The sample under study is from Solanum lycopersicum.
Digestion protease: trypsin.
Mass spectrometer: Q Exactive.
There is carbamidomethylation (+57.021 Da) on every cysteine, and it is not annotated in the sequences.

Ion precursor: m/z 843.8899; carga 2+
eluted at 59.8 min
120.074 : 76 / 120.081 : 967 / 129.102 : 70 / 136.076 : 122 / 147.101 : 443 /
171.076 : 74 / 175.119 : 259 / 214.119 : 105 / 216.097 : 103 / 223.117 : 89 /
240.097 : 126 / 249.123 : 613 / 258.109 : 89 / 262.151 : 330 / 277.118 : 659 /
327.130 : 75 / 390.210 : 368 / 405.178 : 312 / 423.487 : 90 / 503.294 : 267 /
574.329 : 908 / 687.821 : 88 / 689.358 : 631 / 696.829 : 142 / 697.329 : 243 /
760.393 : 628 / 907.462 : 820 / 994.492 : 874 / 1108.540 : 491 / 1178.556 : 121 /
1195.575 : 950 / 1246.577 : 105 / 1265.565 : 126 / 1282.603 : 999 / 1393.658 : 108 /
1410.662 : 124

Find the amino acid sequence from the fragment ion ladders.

Neutral precursor mass: 1685.765 Da, from m/z 843.8899 at charge 2+.

y ladder as read from the C-terminus, with water plus a proton (19.018) as the base:
y1 175.119: +156.101 = R
y2 262.151: +87.032 = S
y3 390.210: +128.059 = Q
y4 503.294: +113.084 = L/I
y5 574.329: +71.035 = A
y6 689.358: +115.029 = D
y7 760.393: +71.035 = A
y8 907.462: +147.069 = F
y9 994.492: +87.030 = S
y10 1108.540: +114.048 = N
y11 1195.575: +87.035 = S
y12 1282.603: +87.028 = S
y13 1410.662: +128.059 = Q
Step from the last y ion to MH+: 276.11 = perhaps E + F (order unknown)

For the b series, read from the N-terminus and start from a proton (1.007):
b2 277.118: +276.111 = perhaps E + F (order unknown)
b3 405.178: +128.060 = Q

Together the steps give [gap 276.111]QSSNSFADALQSR, with each open stretch written as its mass. L stands for leucine or isoleucine, which have the same mass.

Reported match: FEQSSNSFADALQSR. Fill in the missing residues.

Gap 276.111 -> FE (276.111)
Peptide mass: 1685.765 Da (calculated).

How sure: almost certain
Marked peaks: 120.081 [imm. F] | 175.119 [y1] | 216.097 [int QS] | 240.097 [int EQ-H2O] | 249.123 [a2] | 258.109 [int EQ] | 262.151 [y2] | 277.118 [b2] | 390.210 [y3] | 405.178 [b3] | 503.294 [y4] | 574.329 [y5] | 689.358 [y6] | 696.829 [y13-H2O++] | 760.393 [y7] | 907.462 [y8] | 994.492 [y9] | 1108.540 [y10] | 1178.556 [y11-NH3] | 1195.575 [y11] | 1265.565 [y12-NH3] | 1282.603 [y12] | 1410.662 [y13]